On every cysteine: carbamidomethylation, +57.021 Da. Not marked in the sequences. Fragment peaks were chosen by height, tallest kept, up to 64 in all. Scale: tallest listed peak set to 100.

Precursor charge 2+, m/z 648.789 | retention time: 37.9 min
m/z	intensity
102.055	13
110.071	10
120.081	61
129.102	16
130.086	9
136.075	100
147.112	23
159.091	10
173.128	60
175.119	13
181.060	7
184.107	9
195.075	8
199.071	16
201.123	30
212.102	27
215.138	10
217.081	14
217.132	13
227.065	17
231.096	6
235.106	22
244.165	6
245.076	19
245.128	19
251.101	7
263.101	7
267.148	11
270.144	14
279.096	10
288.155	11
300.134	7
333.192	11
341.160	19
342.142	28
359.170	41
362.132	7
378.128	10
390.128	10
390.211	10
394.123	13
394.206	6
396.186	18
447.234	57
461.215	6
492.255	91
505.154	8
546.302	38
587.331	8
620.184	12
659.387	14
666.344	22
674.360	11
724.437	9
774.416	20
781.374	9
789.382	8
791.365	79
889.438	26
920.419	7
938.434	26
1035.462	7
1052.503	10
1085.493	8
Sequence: EDYDDIVGGWK
P(correct): 99%
Modified residues: none; Molecular formula: C58H81N13O21; Calculated mass: 1295.5670 Da; Share of listed intensity explained: 36%; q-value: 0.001; Order not shown by the fragments: E1-D2
What each peak is: 102.055 a1, 129.102 y1-H2O, 130.086 y1-NH3, 136.075 Imm-Y, 147.112 y1, 159.091 Imm-W, 217.081 a2, 227.065 b2-H2O, 245.076 b2, 333.192 y2, 390.128 b3-H2O, 390.211 y3, 394.123 int(DYD), 447.234 y4, 505.154 b4-H2O, 546.302 y5, 620.184 b5-H2O, 659.387 y6, 774.416 y7, 889.438 y8, 1052.503 y9

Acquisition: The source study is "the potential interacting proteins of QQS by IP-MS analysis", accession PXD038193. Species: Arabidopsis thaliana. The sample: material: anthers; time: flower stage 12-15; genotype: QQS overexpression (35S:QQS-Flag); extract: anti-FLAG immunoprecipitation. Digestion enzyme: trypsin. Instrument: LTQ (fragmentation by HCD).